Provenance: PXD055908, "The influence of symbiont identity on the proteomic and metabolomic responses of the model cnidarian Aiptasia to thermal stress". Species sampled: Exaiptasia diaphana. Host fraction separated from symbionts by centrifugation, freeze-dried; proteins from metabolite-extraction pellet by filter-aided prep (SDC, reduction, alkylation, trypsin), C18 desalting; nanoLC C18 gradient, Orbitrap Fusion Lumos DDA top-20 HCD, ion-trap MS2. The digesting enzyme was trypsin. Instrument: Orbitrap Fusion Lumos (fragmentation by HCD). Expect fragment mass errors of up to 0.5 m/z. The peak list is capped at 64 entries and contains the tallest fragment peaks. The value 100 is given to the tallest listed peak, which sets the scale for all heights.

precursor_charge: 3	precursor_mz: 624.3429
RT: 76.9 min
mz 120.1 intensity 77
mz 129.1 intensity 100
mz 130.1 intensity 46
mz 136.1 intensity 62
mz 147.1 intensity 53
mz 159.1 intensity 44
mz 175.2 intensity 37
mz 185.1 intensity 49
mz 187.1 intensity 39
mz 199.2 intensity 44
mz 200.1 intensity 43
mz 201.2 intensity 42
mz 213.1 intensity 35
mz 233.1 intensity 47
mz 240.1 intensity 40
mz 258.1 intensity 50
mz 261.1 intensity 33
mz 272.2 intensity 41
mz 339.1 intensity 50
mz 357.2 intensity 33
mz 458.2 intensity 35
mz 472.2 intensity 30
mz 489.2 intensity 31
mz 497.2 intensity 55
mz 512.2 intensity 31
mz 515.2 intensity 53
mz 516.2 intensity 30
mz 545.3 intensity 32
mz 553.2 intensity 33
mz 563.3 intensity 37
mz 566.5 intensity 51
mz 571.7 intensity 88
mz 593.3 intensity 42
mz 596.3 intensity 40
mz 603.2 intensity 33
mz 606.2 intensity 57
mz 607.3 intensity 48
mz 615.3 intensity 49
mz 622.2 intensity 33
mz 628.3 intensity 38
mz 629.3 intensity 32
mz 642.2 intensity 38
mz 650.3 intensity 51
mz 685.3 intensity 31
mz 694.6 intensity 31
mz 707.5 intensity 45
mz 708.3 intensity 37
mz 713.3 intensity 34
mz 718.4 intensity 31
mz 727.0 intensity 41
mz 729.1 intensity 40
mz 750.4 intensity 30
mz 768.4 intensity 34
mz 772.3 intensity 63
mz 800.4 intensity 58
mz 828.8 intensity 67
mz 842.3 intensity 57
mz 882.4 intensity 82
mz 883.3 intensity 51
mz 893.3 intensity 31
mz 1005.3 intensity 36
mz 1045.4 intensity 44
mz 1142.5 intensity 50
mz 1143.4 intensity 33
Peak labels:
- y1+, 147.1
- y5+, 545.3
- y6+, 708.3
- y8+, 882.4
- y9+, 1045.4
- y10+, 1142.5
- y10++, 571.7
- y11++, 622.2
- y13++, 707.5
- y13+++, 472.2
- b2+, 258.1
- b3+, 357.2
- b4+, 458.2
- b5+, 515.2
- b6+, 628.3
- a1+ or y1-H2O+, 129.1
- imm(Y), 136.1
- y8+ iso1, 883.3
- y10+ iso1, 1143.4
Candidate: [Carbamidomethyl]-VTVTGLTPYSSYTLAIK, probability 75%; or something else, probability 25%